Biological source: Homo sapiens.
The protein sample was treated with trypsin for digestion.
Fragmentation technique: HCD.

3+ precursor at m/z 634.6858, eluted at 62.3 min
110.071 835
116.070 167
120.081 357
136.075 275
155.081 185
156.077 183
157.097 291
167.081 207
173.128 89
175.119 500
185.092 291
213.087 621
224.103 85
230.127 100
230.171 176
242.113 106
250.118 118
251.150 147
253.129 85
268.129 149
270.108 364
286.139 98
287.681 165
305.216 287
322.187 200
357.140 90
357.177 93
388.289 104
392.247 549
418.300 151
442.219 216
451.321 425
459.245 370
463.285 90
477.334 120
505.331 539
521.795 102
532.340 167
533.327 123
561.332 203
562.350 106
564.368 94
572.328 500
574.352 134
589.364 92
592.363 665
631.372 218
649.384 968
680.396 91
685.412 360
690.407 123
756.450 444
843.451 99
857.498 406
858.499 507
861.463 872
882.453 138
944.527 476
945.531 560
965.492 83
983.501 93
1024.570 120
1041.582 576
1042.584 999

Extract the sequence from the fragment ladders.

A precursor at m/z 634.6858 with charge 3+ means a neutral mass of 1901.036 Da.

Here is the y series, read from the C-terminus and starting from water plus a proton (19.018):
y1 175.119: +156.101 = R
y2 322.187: +147.068 = F
y3 459.245: +137.058 = H
y4 572.328: +113.083 = L/I
y5 685.412: +113.084 = L/I
y6 756.450: +71.038 = A
y7 857.498: +101.048 = T
y8 944.527: +87.029 = S
y9 1041.582: +97.055 = P
From the last y ion up to MH+: 860.46 = a stretch that the mass alone does not identify

b series, read from the N-terminus, beginning at a proton (1.007):
b1 392.247: +391.240 = S with the terminal +304.21
b2 505.331: +113.084 = L/I
b3 592.363: +87.032 = S
b4 649.384: +57.021 = G
b6 861.463: +212.079 = a gap, perhaps D + P

What the steps support is [TMTpro]-SLSG[212.079 Da]PSTALLHFR; they leave the rest open. L stands for leucine or isoleucine, which have the same mass.

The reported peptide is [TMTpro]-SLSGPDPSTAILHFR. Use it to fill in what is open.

PD accounts for the 212.079 gap (calc. 212.080).
Its calculated mass is 1901.033 Da, and the precursor gives 1901.036.

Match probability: 99%
Peak labels: 175.119 (y1+); 322.187 (y2+); 459.245 (y3+); 230.127 (y3++); 572.328 (y4+); 685.412 (y5+); 756.450 (y6+); 857.498 (y7+); 944.527 (y8+); 1041.582 (y9+); 392.247 (b1+); 505.331 (b2+); 592.363 (b3+); 649.384 (b4+); 861.463 (b6+); 442.219 (y3-NH3+); 574.352 (b3-H2O+); 631.372 (b4-H2O+); 843.451 (b6-H2O+); 477.334 (a2+); 564.368 (a3+); 155.081 (internal GP); 157.097 (internal PS-CO); 167.081 (internal PS-H2O); 185.092 (internal PS); 213.087 (internal PD); 224.103 (internal SGP-H2O); 242.113 (internal SGP); 251.150 (internal LH); 268.129 (internal PST-H2O); 270.108 (internal GPD); 286.139 (internal PST); 357.140 (internal SGPD); 357.177 (internal PSTA); 110.071 (Imm-H); 120.081 (Imm-F); 305.216 (intact tag); 945.531 (y8+ M+1)